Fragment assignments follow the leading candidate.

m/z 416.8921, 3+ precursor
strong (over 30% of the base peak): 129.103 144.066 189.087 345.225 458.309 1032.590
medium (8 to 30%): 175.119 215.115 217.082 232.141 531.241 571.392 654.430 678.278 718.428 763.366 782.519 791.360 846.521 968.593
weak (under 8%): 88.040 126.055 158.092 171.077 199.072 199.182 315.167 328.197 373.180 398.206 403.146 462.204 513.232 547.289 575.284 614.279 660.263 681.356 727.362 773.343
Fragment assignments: 345.225 [y3], 458.309 [y4], 189.087 [a2], 1032.590 [y9], 232.141 [y2], 968.593 [y9-64], 678.278 [b6], 571.392 [y5], 791.360 [b7], 175.119 [y1], 654.430 [y6-64], 846.521 [y7], 217.082 [b2], 763.366 [a7], 718.428 [y6], 531.241 [b5], 215.115 [y2-17], 88.040 [a1], 660.263 [b6-18], 403.146 [b4], 727.362 [b7-64], 614.279 [b6-64], 158.092 [y1-17], 315.167 [internal-GEK], 462.204 [internal-GEKM[+15.9949]], 773.343 [b7-18], 199.072 [b2-18], 328.197 [y3-17], 513.232 [b5-18]
Top candidate: DTGEKM[+15.9949]ILIGR
Estimated confidence: very high, 99%
Runners-up: none
PTMs: oxidation on M6; Formula: C52H93N15O18S; Precursor error: +0.1 ppm; Backbone bonds with an ion: 8 of 10; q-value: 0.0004; Organism: Homo sapiens; Stretches of unproven order: D1-T2, G3-E4

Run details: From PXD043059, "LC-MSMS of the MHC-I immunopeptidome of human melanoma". The sample was obtained from Homo sapiens. The sample: extract: MHC class I immunoprecipitated peptides. Proteolytic digestion was not part of the sample preparation. Run on orbitrap.